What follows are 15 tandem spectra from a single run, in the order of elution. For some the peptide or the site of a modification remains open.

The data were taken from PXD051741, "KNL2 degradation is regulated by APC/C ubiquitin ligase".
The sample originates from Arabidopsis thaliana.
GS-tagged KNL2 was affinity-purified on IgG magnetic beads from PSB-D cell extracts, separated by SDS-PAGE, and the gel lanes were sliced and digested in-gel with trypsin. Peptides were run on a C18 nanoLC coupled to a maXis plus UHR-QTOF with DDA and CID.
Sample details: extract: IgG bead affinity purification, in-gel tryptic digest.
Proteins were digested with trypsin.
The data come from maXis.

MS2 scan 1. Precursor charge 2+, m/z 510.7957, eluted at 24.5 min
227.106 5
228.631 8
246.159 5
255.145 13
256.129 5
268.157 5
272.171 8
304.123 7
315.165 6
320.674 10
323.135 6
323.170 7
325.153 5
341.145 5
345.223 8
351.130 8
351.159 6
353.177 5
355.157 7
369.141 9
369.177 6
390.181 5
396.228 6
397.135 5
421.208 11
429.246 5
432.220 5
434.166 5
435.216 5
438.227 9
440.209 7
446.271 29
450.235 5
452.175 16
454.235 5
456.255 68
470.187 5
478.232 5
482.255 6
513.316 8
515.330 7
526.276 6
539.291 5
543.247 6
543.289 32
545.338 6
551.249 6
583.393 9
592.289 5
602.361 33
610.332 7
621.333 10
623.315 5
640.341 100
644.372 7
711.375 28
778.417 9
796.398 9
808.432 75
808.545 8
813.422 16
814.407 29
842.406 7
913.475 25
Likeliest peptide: VIPAPSPSPR [99%]
Mods: none; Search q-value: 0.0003; Stretches of unproven order: V1-I2, P7-S8, P9-R10
Matched peaks:
272.171 y2
456.255 y4
543.289 y5
640.341 y6
320.674 y6++
711.375 y7
808.432 y8
255.145 y2-NH3
623.315 y6-NH3
644.372 b7-H2O
256.129 int(APS)
369.177 int(PSPS)
450.235 int(PAPSP)

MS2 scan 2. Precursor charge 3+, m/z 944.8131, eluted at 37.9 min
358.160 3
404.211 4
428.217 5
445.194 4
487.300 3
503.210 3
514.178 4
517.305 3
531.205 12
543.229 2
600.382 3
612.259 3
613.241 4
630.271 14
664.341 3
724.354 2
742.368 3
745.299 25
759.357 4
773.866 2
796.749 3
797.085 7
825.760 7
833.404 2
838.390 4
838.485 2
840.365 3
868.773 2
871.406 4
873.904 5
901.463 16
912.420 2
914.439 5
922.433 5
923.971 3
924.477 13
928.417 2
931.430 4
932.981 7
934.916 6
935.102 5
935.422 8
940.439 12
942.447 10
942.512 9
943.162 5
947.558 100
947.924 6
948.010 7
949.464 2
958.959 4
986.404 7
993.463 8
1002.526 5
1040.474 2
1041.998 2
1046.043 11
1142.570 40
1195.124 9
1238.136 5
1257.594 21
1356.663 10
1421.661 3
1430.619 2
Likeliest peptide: DLESPTVSTAHTGAAGGGAASGVTHLGVVGR [60%]
Matched peaks:
487.300 y5
600.382 y6
838.485 y8
1002.526 y23++
1046.043 y24++
1238.136 y28++
825.760 y28+++
868.773 y29+++
358.160 b3
445.194 b4
742.368 b7
724.354 b7-H2O
912.420 b9-H2O

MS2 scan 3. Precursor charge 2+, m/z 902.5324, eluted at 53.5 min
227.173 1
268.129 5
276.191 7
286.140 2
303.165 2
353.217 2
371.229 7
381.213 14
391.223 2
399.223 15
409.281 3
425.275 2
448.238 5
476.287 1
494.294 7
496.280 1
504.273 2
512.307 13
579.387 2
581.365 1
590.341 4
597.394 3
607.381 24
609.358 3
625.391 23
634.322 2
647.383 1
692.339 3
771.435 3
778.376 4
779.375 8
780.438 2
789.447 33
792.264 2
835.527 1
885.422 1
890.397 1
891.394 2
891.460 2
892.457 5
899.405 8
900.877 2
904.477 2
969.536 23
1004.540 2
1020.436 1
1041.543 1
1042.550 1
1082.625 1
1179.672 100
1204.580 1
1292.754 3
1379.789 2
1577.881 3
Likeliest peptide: IIPTSIPIPTPAVTGQAK [90%]
Mods: none; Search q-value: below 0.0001; Stretches of unproven order: P3-T4, P9-T10, P11-V13, T14-K18
Matched peaks:
504.273 y5
771.435 y8
969.536 y10
1082.625 y11
1179.672 y12
590.341 y12++
1292.754 y13
1379.789 y14
1577.881 y16
789.447 y16++
227.173 b2
425.275 b4
512.307 b5
625.391 b6
835.527 b8
780.438 y16-H2O++
494.294 b5-H2O
607.381 b6-H2O
597.394 a6
268.129 int(PTS-H2O)
286.140 int(PTS)
399.223 int(IPTS)
609.358 int(PTSIPI)

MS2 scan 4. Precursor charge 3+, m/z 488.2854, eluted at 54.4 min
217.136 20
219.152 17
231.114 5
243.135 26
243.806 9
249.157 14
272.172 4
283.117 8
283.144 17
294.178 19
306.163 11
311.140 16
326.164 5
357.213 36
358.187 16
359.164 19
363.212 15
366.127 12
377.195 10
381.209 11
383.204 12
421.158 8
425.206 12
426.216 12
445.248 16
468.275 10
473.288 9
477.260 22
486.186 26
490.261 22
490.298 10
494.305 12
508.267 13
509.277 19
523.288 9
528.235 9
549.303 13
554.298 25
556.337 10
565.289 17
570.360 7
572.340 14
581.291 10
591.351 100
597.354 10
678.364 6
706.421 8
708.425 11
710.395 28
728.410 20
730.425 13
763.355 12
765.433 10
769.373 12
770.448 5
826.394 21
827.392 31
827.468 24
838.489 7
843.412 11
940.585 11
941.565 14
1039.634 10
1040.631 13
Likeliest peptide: IYFVLVHPIFSK [99%]
Mods: none; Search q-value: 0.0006; Stretches of unproven order: I1-F3, F10-K12
Matched peaks:
381.209 y3
494.305 y4
591.351 y5
728.410 y6
827.468 y7
1039.634 y9
523.288 b4
710.395 y6-H2O
249.157 a2
445.248 int(PIFS)

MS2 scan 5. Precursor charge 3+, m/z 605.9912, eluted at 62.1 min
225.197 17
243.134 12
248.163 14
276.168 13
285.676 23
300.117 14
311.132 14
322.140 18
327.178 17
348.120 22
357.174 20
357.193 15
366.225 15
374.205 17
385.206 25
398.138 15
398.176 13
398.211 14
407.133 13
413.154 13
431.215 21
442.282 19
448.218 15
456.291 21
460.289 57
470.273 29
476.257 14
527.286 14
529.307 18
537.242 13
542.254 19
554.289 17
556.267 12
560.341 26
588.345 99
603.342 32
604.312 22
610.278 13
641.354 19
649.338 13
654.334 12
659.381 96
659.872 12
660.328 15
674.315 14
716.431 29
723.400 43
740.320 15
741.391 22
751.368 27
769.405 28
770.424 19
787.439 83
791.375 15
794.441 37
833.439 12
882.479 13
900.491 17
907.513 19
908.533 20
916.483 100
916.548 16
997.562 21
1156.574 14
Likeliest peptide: LGWISETIEQAQAITR [99%]
Mods: none; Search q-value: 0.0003; Stretches of unproven order: L1-W3, S5-I8, A13-I14, T15-R16
Matched peaks:
276.168 y2
460.289 y4
588.345 y5
659.381 y6
787.439 y7
916.483 y8
357.193 b3
470.273 b4
900.491 b8
442.282 y4-H2O
285.676 y5-H2O++
770.424 y7-NH3
882.479 b8-H2O
431.215 int(ISET)

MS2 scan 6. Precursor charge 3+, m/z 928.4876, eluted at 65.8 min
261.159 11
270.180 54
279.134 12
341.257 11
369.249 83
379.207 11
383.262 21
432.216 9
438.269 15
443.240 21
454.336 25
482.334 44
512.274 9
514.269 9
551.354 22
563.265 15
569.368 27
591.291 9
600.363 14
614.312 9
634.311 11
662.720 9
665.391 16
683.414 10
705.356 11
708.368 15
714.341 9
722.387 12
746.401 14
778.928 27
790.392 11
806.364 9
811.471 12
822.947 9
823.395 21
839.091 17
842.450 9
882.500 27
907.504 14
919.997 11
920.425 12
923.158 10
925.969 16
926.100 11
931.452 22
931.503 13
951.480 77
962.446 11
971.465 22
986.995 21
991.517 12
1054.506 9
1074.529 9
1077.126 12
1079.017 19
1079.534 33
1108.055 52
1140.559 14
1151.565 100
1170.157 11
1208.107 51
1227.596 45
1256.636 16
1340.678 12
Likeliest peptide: IGVVLSGGQAPGGHNVISGLFDYLQER [99%]
Mods: none; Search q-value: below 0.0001; Stretches of unproven order: I1-V3, P11-V16, G19-L20, Y23-L24, Q25-R27
Matched peaks:
432.216 y3
708.368 y5
823.395 y6
1140.559 y9
1227.596 y10
614.312 y10++
1340.678 y11
951.480 y17++
986.995 y18++
1079.534 y20++
1108.055 y21++
1151.565 y22++
1208.107 y23++
270.180 b3
369.249 b4
482.334 b5
569.368 b6
683.414 b8
811.471 b9
882.500 b10
722.387 b16++
778.928 b17++
907.504 b20++
806.364 y6-NH3
551.354 b6-H2O
665.391 b8-H2O
842.450 b19-NH3++
341.257 a4
454.336 a5
261.159 int(LF)

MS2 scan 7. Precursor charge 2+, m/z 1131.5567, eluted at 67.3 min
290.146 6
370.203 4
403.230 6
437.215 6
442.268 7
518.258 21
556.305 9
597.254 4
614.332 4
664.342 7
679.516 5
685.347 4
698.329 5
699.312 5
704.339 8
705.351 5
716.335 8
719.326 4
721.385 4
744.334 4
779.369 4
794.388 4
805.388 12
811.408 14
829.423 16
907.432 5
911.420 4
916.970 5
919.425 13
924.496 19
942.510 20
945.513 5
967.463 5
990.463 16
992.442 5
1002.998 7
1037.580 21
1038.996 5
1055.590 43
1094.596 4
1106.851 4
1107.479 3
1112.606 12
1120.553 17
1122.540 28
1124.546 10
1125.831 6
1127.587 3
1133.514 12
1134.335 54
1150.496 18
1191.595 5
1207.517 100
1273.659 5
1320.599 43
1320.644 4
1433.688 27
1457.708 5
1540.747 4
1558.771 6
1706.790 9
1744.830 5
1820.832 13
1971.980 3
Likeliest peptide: SVAALNC[Carbamidomethyl]IILGC[Carbamidomethyl]ANTWDLDR [99%]
Mods: carbamidomethylation on C7 and carbamidomethylation on C12; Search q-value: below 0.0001; Stretches of unproven order: S1-A3, D19-R20
Matched peaks:
290.146 y2
403.230 y3
518.258 y4
704.339 y5
805.388 y6
919.425 y7
990.463 y8
1150.496 y9
1207.517 y10
1320.599 y11
1433.688 y12
1706.790 y14
1820.832 y15
967.463 y16++
1002.998 y17++
442.268 b5
556.305 b6
716.335 b7
829.423 b8
942.510 b9
1055.590 b10
1112.606 b11
1457.708 b14
1558.771 b15
1744.830 b16
698.329 b7-H2O
699.312 b7-NH3
811.408 b8-H2O
924.496 b9-H2O
1037.580 b10-H2O
1094.596 b11-H2O
1540.747 b15-H2O
1122.540 precursor-H2O++

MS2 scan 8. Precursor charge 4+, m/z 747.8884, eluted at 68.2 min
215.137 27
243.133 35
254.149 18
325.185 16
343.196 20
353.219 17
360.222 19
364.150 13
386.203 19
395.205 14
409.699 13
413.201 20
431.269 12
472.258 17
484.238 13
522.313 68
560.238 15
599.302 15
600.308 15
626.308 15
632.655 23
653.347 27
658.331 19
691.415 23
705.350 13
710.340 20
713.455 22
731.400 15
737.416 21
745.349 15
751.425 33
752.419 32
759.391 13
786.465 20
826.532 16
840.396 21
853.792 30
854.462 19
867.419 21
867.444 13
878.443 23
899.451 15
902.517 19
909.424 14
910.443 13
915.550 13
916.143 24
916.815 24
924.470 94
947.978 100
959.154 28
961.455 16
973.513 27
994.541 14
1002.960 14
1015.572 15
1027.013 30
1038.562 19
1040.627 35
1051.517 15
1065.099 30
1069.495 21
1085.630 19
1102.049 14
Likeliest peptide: LEADGDC[Carbamidomethyl]VVEDVRPVLHAVQLELANVK [90%]
Mods: carbamidomethylation on C7; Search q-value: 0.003; Stretches of unproven order: A3-V8, E10-Q20, L21-A24, N25-K27
Matched peaks:
360.222 y3
786.465 y7
1015.572 y18++
1065.099 y19++
916.143 y25+++
959.154 y26+++
243.133 b2
1102.049 b20++
343.196 y3-NH3
215.137 a2
Further peaks fit a co-eluting peptide: LASAPNDSPFSLLGDVMPHLR (3+), giving y4 522.313, y6 752.419, y7 867.444, y8 924.470

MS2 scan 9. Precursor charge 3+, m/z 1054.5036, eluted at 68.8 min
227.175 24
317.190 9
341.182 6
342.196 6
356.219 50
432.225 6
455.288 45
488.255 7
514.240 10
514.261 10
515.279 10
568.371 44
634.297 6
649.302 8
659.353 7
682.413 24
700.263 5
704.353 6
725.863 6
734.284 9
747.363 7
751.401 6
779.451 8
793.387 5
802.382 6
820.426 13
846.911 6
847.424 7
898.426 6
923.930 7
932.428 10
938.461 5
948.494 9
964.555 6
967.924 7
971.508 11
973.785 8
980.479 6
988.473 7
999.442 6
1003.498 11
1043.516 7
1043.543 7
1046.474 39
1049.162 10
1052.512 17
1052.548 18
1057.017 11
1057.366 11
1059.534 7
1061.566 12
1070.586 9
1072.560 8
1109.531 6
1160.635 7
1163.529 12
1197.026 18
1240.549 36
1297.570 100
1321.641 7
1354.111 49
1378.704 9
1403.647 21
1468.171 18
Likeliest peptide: ILEVINSDSVTGAMEYYSAYVQDVHTEK [90%]
Mods: none; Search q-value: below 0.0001; Stretches of unproven order: D8-S9, T11-V24, H25-K28
Matched peaks:
514.261 y4
1046.474 y18++
1197.026 y21++
1240.549 y22++
1297.570 y23++
1354.111 y24++
1403.647 y25++
1468.171 y26++
227.175 b2
356.219 b3
455.288 b4
568.371 b5
682.413 b6
971.508 b9
938.461 y8-NH3

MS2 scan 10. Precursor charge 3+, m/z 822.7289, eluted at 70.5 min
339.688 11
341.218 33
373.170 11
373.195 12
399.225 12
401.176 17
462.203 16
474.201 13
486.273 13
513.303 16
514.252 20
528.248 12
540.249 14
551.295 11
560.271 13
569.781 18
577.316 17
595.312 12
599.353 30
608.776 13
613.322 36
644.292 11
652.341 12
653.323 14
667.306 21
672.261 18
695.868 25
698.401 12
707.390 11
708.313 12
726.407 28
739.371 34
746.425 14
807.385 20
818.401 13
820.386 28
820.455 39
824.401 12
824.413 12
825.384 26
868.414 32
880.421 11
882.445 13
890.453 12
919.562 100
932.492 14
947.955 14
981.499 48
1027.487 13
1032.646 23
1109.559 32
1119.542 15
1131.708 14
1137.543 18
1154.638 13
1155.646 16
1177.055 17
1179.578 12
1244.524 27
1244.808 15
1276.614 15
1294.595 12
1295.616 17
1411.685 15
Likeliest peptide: DMVAGVWSDDPALQLESTTQFR [90%]
Mods: none; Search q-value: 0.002; Stretches of unproven order: D1-G5, V6-D10, P11-A12, T19-R22
Matched peaks:
551.295 y4
652.341 y5
739.371 y6
868.414 y7
981.499 y8
1109.559 y9
695.868 y12++
474.201 b5
1244.524 b12

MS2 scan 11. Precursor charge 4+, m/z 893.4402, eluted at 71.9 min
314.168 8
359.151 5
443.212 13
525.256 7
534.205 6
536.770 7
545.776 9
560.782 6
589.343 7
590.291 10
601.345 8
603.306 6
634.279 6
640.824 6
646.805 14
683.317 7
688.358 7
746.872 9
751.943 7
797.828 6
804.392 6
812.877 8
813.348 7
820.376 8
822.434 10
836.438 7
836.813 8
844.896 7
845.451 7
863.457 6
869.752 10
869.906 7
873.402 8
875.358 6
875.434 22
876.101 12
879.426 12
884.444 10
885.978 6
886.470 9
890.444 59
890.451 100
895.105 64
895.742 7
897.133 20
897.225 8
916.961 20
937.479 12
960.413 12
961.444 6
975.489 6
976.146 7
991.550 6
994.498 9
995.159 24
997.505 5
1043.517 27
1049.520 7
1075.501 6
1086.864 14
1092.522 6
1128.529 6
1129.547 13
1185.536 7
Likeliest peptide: LAEEFGPEWAMQHLVPQVLDMVNNPHYLHR [90%]
Mods: none; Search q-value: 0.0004; Stretches of unproven order: L1-A2, P7-E8, W9-L14, P16-D20, M21-N24, P25-H26, L28-R30
Matched peaks:
822.434 y6
640.824 y10++
916.961 y15++
975.489 y24+++
994.498 y25+++
1043.517 y26+++
1129.547 y28+++
314.168 b3
443.212 b4
590.291 b5
873.402 b8
820.376 b14++
869.906 b15++
995.159 b26+++
1049.520 b27+++

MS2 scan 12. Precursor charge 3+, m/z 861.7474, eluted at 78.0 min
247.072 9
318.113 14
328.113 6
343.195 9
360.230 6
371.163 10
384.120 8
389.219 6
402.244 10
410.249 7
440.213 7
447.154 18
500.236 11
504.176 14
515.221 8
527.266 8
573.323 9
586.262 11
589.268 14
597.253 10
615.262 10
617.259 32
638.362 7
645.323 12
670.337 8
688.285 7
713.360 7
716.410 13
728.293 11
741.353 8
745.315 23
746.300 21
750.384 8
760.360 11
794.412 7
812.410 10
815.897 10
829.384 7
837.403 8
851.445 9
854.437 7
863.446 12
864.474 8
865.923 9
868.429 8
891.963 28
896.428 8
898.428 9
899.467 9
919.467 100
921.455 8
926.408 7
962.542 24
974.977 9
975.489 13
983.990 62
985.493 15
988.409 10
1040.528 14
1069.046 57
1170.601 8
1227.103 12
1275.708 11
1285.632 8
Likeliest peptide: MDAEGLEGPNM[Oxidation]FEALVFLATHFK [90%]
Mods: oxidation on M11; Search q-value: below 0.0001; Stretches of unproven order: M1-D2, G8-F12, E13-L15, V16-F17, L18-K23
Matched peaks:
716.410 y6
962.542 y8
1275.708 y11
638.362 y11++
919.467 y16++
983.990 y17++
1040.528 y18++
1069.046 y19++
247.072 b2
318.113 b3
447.154 b4
504.176 b5
617.259 b6
746.300 b7
974.977 y17-H2O++
975.489 y17-NH3++
728.293 b7-H2O
589.268 a6
360.230 int(LVF)

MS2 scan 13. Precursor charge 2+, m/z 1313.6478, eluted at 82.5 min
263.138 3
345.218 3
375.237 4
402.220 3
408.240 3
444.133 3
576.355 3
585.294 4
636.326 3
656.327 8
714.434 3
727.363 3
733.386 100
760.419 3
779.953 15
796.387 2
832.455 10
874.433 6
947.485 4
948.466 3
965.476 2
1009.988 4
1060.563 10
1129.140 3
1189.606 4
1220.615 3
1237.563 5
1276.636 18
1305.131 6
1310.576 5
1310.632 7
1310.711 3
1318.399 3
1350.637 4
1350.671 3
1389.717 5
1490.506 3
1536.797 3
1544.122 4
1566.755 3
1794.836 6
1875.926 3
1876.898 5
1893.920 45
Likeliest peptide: ADSPTLAAFSEFISELDVPSSSSIR [99%]
Mods: none; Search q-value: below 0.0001; Stretches of unproven order: A1-D2, S3-L6, S10-E11, S23-R25
Matched peaks:
375.237 y3
636.326 y6
733.386 y7
832.455 y8
947.485 y9
1060.563 y10
1189.606 y11
1276.636 y12
1389.717 y13
1536.797 y14
1220.615 y23++
585.294 b6
656.327 b7
727.363 b8
874.433 b9
1237.563 b12
1350.671 b13
1566.755 b15
1794.836 b17
1893.920 b18
1875.926 b18-H2O
1305.131 precursor-NH3++

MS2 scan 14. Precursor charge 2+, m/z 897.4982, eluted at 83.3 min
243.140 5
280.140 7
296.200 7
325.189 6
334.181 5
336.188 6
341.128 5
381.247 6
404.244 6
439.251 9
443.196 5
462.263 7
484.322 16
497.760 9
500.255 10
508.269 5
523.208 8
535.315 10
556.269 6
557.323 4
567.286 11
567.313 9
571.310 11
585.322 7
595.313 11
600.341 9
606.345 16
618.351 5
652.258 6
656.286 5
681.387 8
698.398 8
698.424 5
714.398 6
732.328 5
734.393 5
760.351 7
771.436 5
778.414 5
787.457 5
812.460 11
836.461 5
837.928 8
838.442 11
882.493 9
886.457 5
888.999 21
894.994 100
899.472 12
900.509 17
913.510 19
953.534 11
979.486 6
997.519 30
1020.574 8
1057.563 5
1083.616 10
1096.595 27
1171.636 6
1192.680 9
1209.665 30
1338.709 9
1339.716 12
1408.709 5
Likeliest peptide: QTLLELVDYIATVSTK [90%]
Mods: none; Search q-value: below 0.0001; Stretches of unproven order: Q1-L4, Y9-I10, T12-K16
Matched peaks:
535.315 y5
606.345 y6
882.493 y8
997.519 y9
1096.595 y10
1209.665 y11
1338.709 y12
585.322 b5
698.398 b6
325.189 b3-H2O
439.251 b4-NH3
567.313 b5-H2O
681.387 b6-NH3
1057.563 b9-H2O
1171.636 b10-NH3
888.999 precursor-NH3++
1339.716 y12 isotope
Further peaks fit a co-eluting peptide: LEGDSATIQVYEETAGLTVNDPVLR (3+), giving y4 484.322, y7 812.460, y8 913.510, y10 1083.616

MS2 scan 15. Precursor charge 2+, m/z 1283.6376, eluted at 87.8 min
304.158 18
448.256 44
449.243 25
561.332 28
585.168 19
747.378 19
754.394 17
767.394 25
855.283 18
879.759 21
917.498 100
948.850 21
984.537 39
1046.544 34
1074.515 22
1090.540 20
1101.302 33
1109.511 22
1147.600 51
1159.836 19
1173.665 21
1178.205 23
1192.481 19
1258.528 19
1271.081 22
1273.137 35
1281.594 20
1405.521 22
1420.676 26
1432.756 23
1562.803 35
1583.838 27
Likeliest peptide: EPATLLEYSMNAVTEGIDAIATTR [90%]
Mods: none; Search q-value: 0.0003; Stretches of unproven order: E1-E7, Y8-S9, M10-V13, G16-A19, A21-R24
Matched peaks:
448.256 y4
561.332 y5
917.498 y9
1046.544 y10
1147.600 y11
1562.803 y15
754.394 b7